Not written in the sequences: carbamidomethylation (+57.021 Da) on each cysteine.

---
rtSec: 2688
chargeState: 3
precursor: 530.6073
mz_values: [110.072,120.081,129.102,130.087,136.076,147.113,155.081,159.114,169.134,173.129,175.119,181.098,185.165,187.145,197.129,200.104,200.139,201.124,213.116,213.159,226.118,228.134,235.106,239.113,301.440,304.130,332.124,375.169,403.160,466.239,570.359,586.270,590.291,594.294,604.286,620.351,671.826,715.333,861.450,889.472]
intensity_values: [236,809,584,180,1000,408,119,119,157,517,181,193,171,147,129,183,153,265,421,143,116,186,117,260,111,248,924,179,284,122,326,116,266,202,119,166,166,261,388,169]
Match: EHHISPGDFPNVIK
Posterior probability: 90%
Formula: C72H108N20O21; Monoisotopic mass: 1588.7998 Da; Backbone bonds with an ion: 4 of 13; Protein: EH domain-containing protein 4 (ehd4, A0AB13A8X4); Taxon: Danio rerio; Residues whose order the peaks leave open: E1-S5, G7-F9, P10-I13
Marked peaks:
immonium H	110.072
immonium F	120.081
y1-H2O+	129.102
y1-NH3+	130.087
y1+	147.113
a2+	239.113
y5+	570.359
b5-H2O+	586.270
b5+	604.286
y8+	889.472

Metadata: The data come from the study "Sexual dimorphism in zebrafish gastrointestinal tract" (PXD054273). Sample species: Danio rerio. Label-free proteomics of the zebrafish gastrointestinal tract to identify proteins underlying sexual dimorphism in digestion, absorption and drug metabolism. The sample: material: gastrointestinal tract. Proteins were subjected to digestion with trypsin. Measured on Q Exactive HF (HCD).